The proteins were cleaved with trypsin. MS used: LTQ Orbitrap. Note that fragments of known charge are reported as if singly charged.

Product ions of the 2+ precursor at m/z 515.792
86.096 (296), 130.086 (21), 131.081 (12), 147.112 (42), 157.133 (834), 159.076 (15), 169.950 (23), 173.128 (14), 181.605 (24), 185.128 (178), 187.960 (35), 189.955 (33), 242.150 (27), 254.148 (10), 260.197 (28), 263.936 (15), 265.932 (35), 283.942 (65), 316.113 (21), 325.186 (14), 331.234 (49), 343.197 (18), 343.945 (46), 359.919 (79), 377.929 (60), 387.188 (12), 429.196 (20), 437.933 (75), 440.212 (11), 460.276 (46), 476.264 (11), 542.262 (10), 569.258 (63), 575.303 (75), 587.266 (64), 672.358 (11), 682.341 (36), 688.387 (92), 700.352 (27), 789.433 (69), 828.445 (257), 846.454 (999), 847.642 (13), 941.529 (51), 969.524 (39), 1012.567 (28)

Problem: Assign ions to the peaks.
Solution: 846.454 -> y8; 157.133 -> a2; 86.096 -> immonium L/I; 828.445 -> y8-18; 185.128 -> b2; 688.387 -> y6; 575.303 -> y5; 789.433 -> y7; 941.529 -> y9-18; 331.234 -> y3; 460.276 -> y4; 147.112 -> y1; 682.341 -> b7-18; 260.197 -> y2; 242.150 -> b3; 700.352 -> b7; 130.086 -> y1-17; 316.113 -> internal DEA; 429.196 -> internal LDEA; 343.197 -> b4; 159.076 -> internal GT; 325.186 -> b4-18; 131.081 -> internal GT-28; 387.188 -> internal GTLD; 672.358 -> a7

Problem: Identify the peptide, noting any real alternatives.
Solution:
#1 AIGTLDEAIK	high, 99%

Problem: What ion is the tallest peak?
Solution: That peak, m/z 846.454, is y8: the last 8 residues (GTLDEAIK), charge 1+.